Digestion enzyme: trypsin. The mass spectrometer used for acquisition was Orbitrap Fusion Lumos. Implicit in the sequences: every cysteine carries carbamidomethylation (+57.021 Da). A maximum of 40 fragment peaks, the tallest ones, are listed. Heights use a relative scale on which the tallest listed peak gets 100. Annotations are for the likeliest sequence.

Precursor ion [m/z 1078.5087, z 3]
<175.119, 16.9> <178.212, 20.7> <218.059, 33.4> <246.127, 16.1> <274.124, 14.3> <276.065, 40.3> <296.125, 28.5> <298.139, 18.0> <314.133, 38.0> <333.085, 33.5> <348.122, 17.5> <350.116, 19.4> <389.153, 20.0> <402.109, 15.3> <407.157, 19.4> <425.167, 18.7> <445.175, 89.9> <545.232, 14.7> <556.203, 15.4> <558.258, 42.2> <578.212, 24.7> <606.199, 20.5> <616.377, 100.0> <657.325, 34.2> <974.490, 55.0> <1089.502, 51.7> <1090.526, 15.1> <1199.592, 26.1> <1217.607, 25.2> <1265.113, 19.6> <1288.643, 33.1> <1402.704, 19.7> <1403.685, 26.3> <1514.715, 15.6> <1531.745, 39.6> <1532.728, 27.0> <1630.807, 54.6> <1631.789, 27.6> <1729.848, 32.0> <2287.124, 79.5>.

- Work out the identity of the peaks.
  [(175.119, "y1 +R"), (616.377, "y5"), (974.490, "y8 +NED"), (1089.502, "y9 +D"), (1217.607, "y10 +K"), (1288.643, "y11 +A"), (1402.704, "y12 +N"), (1531.745, "y13 +E"), (1630.807, "y14 +V"), (1729.848, "y15 +V"), (2287.124, "y20"), (1265.113, "y22 2+ +LE"), (218.059, "b2 +GC"), (333.085, "b3 +D"), (606.199, "b5 +CL"), (1199.592, "y10-H2O"), (1514.715, "y13-NH3"), (246.127, "int CL-CO"), (274.124, "int CL"), (276.065, "int CD"), (296.125, "int EPS-H2O"), (314.133, "int EPS"), (348.122, "int SEM"), (445.175, "int PSEM"), (558.258, "int PSEMI"), (657.325, "int PSEMIV")]

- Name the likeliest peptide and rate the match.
    GCDCLVLEPSEMIVVENAKDNEDSILQR, 0.99

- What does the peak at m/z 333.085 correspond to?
  At m/z 333.085: b3, corresponding to the first 3 residues (GCD), charge 1+.

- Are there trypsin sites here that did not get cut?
  After K19; 1 in total.

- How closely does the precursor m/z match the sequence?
  Error in ppm: -0.2 (calculated m/z 1078.5089).